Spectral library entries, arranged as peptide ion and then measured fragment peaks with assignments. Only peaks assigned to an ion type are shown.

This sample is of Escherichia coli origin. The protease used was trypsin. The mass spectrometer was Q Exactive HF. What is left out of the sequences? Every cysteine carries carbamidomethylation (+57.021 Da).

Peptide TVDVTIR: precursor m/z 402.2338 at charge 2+
m/z: 72.081 | I: 212 immonium V
m/z: 74.061 | I: 111 a_1
m/z: 86.097 | I: 239 immonium L/I
m/z: 157.110 | I: 15 y_1-H2O
m/z: 173.128 | I: 999 a_2
m/z: 175.120 | I: 84 y_1
m/z: 183.113 | I: 17 b_2-H2O
m/z: 201.123 | I: 199 b_2
m/z: 271.176 | I: 13 y_2-NH3
m/z: 288.203 | I: 15 y_2
m/z: 298.140 | I: 11 b_3-H2O
m/z: 316.150 | I: 42 b_3
m/z: 372.223 | I: 13 y_3-NH3
m/z: 389.250 | I: 49 y_3
m/z: 488.319 | I: 80 y_4
m/z: 603.345 | I: 410 y_5
m/z: 702.414 | I: 14 y_6
Chance of being right: 0.99